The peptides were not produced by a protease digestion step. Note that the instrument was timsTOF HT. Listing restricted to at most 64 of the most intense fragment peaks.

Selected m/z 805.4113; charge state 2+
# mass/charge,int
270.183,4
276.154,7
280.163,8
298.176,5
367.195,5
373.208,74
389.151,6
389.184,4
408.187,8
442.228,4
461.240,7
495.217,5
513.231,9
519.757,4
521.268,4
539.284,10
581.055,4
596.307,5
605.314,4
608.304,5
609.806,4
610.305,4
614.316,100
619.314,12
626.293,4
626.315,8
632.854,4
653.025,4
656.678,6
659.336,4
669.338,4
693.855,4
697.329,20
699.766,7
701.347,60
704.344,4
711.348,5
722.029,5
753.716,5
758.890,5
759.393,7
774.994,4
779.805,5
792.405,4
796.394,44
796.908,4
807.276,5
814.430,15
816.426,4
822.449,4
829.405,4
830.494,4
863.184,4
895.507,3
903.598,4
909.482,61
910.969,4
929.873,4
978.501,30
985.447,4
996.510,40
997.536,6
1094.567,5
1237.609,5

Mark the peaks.
y7 614.316, y4 373.208, b9 909.482, y8 701.347, b8 796.394, b10 996.510, b10-H2O 978.501, b7 697.329, y9 814.430, b13 2+ 619.314, internal-PGSPSL 539.284, internal-ISP-H2O 280.163, y3 276.154, b16-NH3 2+ 759.393, b15 2+ 711.348, internal-ISP 298.176, y7-H2O 596.307, b16-H2O 2+ 758.890, b13 1237.609, precursor-NH3 2+ 796.908, b13-H2O 2+ 610.305, b6 626.293, y5-H2O 442.228, b14-NH3 2+ 659.336

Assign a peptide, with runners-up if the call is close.
  SSLHSNAVISPGSPSLG (99%)